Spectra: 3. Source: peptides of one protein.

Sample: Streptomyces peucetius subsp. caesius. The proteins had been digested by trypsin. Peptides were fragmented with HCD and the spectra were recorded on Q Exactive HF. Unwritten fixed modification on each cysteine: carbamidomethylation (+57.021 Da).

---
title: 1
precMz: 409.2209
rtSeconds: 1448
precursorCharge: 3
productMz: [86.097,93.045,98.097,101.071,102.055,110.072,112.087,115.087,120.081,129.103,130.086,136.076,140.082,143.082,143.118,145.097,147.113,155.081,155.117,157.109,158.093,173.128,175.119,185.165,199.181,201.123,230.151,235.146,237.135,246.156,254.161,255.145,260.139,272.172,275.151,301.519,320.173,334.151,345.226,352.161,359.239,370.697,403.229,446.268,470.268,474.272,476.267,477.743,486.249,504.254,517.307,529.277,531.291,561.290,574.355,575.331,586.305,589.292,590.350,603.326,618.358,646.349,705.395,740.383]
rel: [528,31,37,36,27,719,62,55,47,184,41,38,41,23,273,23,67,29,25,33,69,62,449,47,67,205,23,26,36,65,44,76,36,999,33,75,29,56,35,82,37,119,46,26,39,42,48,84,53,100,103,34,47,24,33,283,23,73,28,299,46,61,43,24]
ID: RYPSVHVDPR - 0.99
Interpreted peaks: 175.119 y1, 272.172 y2, 320.173 b2, 504.254 b4, 603.326 b5, 740.383 b6, 370.697 b6(2+), 477.743 b8(2+), 157.109 y1-H2O, 158.093 y1-NH3, 254.161 y2-H2O, 255.145 y2-NH3, 486.249 b4-H2O, 575.331 a5, 237.135 int VH, 352.161 int HVD, 110.072 imm. H, 112.087 imm. R-NH3, 136.076 imm. Y

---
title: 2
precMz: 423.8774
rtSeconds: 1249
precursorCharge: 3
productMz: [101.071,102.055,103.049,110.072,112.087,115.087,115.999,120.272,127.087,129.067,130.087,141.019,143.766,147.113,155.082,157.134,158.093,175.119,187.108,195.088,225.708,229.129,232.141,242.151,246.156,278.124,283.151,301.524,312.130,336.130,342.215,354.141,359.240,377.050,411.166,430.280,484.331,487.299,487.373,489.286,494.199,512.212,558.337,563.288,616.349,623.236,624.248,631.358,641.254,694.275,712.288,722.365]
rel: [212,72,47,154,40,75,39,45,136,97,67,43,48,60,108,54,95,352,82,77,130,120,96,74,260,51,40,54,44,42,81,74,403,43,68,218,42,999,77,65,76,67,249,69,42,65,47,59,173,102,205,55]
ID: TDHGTEAAGALAR - 0.99
Interpreted peaks: 175.119 y1, 246.156 y2, 359.240 y3, 430.280 y4, 487.299 y5, 558.337 y6, 354.141 b3, 411.166 b4, 512.212 b5, 641.254 b6, 712.288 b7, 158.093 y1-NH3, 229.129 y2-NH3, 342.215 y3-NH3, 336.130 b3-H2O, 494.199 b5-H2O, 694.275 b7-H2O, 101.071 int AG-CO, 129.067 int AG, 195.088 int HG, 242.151 int GAL, 102.055 imm. E, 110.072 imm. H, 112.087 imm. R-NH3

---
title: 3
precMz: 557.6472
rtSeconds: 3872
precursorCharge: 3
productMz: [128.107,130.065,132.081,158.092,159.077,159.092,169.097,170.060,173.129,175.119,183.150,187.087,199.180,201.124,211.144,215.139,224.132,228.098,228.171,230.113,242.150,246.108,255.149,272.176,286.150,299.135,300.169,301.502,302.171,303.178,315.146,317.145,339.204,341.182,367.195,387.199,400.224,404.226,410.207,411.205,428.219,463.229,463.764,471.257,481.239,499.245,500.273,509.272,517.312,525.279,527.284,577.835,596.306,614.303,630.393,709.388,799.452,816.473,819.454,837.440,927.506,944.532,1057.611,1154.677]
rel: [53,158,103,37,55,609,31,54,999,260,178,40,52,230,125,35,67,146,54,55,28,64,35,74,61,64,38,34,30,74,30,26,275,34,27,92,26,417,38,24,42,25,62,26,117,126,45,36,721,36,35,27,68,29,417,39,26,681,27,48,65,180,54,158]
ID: SLTGSAPLQWLITQR - 0.99
Interpreted peaks: 175.119 y1, 303.178 y2, 404.226 y3, 517.312 y4, 630.393 y5, 816.473 y6, 944.532 y7, 1057.611 y8, 1154.677 y9, 577.835 y9(2+), 201.124 b2, 302.171 b3, 158.092 y1-NH3, 286.150 y2-NH3, 387.199 y3-NH3, 799.452 y6-NH3, 400.224 y6-NH3(2+), 927.506 y7-NH3, 463.764 y7-H2O(2+), 341.182 b4-H2O, 428.219 b5-H2O, 499.245 b6-H2O, 596.306 b7-H2O, 709.388 b8-H2O, 837.440 b9-H2O, 173.129 a2, 159.077 int TG, 169.097 int AP, 183.150 int PL-CO, 211.144 int PL, 215.139 int LT, 228.098 int TGS-H2O, 230.113 int TQ, 242.150 int LQ, 246.108 int TGS, 272.176 int WL-CO, 300.169 int WL, 315.146 int QW, 317.145 int TGSA, 339.204 int PLQ, 525.279 int PLQW, 159.092 imm. W

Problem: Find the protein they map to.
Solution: Helix-turn-helix domain-containing protein (OGH68_12710, A0ABY6I5Z3).

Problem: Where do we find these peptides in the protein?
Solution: RYPSVHVDPR (154-163), TDHGTEAAGALAR (191-203), SLTGSAPLQWLITQR (269-283).

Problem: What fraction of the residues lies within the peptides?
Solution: 38 of 400 residues (10%).